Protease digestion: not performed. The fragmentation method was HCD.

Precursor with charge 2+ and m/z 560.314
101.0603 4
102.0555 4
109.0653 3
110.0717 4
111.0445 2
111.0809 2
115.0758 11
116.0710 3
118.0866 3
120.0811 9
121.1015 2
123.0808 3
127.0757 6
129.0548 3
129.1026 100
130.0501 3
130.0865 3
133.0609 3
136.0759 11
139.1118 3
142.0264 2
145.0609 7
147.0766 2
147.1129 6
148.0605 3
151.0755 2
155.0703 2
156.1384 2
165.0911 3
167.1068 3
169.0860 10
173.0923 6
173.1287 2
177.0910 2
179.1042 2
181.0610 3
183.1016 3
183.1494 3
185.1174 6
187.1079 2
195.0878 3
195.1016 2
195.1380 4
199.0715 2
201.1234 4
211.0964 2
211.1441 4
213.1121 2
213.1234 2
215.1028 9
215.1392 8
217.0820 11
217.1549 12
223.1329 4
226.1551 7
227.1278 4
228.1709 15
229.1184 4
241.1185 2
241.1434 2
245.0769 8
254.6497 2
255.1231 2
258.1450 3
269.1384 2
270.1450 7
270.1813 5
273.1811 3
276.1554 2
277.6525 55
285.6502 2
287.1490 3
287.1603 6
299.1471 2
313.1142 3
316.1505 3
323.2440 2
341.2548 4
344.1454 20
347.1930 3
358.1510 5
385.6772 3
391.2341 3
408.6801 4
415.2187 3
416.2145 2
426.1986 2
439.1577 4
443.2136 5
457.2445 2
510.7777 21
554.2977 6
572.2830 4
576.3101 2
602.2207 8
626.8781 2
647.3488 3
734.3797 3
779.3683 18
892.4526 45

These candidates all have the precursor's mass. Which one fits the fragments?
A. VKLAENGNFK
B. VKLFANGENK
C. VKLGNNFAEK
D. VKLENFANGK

Choice C (VKLGNNFAEK).

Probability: 0.99
Assignments: 102.0555 immonium E, 120.0811 immonium F, 129.1026 y(1)-H2O, 130.0865 y(1)-NH3, 147.1129 y(1), 211.1441 b(2)-NH3, 228.1709 b(2), 258.1450 y(2)-H2O, 276.1554 y(2), 323.2440 b(3)-H2O, 341.2548 b(3), 347.1930 y(3), 510.7777 y(9)++, 779.3683 y(7), 892.4526 y(8)